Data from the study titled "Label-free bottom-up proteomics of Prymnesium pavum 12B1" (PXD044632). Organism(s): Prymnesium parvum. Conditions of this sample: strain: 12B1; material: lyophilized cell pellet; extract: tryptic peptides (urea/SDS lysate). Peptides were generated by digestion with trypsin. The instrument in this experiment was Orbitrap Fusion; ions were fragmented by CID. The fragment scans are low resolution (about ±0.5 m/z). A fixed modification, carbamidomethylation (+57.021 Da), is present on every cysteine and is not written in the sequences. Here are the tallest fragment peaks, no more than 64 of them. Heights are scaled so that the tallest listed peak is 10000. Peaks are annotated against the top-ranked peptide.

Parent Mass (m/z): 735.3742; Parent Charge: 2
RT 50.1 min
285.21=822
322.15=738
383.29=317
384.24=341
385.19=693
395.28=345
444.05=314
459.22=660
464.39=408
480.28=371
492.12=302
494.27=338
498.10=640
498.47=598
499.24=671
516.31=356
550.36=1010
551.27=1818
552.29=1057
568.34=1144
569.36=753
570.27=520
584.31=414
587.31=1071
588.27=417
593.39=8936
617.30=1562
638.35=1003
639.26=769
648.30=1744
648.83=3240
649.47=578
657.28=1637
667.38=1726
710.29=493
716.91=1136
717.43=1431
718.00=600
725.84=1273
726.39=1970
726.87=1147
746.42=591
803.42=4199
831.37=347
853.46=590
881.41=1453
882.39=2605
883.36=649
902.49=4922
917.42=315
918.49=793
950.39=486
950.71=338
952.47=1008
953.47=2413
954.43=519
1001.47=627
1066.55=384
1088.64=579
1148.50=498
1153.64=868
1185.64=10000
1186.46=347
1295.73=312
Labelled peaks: 285.21 [b3]; 322.15 [y2]; 459.22 [y3]; 550.36 [b6-H2O]; 551.27 [b6-NH3]; 568.34 [b6]; 593.39 [y11^2]; 617.30 [y5]; 648.30 [b13^2 or y12-H2O^2]; 657.28 [y12^2]; 667.38 [b7]; 726.39 [p-H2O^2]; 746.42 [y6]; 803.42 [y7]; 853.46 [b9]; 902.49 [y8]; 1001.47 [y9]; 1088.64 [y10]; 1148.50 [b12]; 1185.64 [y11]; 1186.46 [y11 iso1]
Sequence: GVQPSVVGEGTHFR (98%)
Modifications: none; Molecular formula: C64H100N20O20; Mass error: -5.7 ppm; Matched intensity: 58%; Bonds covered: 10 of 13; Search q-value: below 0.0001; Protein: Prohibitin (AB1Y20_019084, A0AB34JQD1); Location: 45-58; Measured neutral mass: 1468.734 Da